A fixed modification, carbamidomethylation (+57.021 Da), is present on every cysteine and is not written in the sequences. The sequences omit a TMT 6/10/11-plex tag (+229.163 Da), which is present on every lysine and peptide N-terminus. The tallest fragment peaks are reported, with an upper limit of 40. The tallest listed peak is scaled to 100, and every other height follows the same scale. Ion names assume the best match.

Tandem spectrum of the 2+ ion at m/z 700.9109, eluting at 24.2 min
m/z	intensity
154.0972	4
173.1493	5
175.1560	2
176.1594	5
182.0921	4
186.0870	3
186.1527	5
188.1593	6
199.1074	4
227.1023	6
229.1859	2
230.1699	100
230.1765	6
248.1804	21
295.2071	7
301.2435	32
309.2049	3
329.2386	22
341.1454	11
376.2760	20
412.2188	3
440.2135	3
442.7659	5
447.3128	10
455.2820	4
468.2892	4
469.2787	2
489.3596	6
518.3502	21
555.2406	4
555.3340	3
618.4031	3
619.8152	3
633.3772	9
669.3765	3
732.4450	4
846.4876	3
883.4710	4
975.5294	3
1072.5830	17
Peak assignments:
| m/z | ion |
|---|---|
| 230.1699 | intact tag |
| 301.2435 | a1 |
| 329.2386 | b1 |
| 341.1454 | int PEN |
| 376.2760 | y1 |
| 440.2135 | int PENV |
| 447.3128 | y2 |
| 518.3502 | y3 |
| 555.2406 | int PENVD |
| 555.3340 | b3 |
| 633.3772 | y4 |
| 669.3765 | b4 |
| 732.4450 | y5 |
| 846.4876 | y6 |
| 883.4710 | b6 |
| 975.5294 | y7 |
| 1072.5830 | y8 |
Likeliest peptide: VPENVDAAK
Confidence in the match: 0.99
Could also be: none
PTMs: only the fixed ones; Chemical formula: C56[13C]8H107N13[15N]2O19; Precursor error: -0.3 ppm; Intensity explained: 70%; From protein: NBAS subunit of NRZ tethering complex (Nbas, F1M0U5); Protein's organism: Rattus norvegicus; Neutral mass: 1399.807 Da; Order not shown by the fragments: none

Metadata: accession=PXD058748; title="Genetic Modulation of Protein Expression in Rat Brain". Species: Rattus norvegicus. Conditions of this sample: material: whole brain. Proteins were proteolysed with trypsin. Fragmentation was carried out by HCD, with Orbitrap Fusion as the instrument.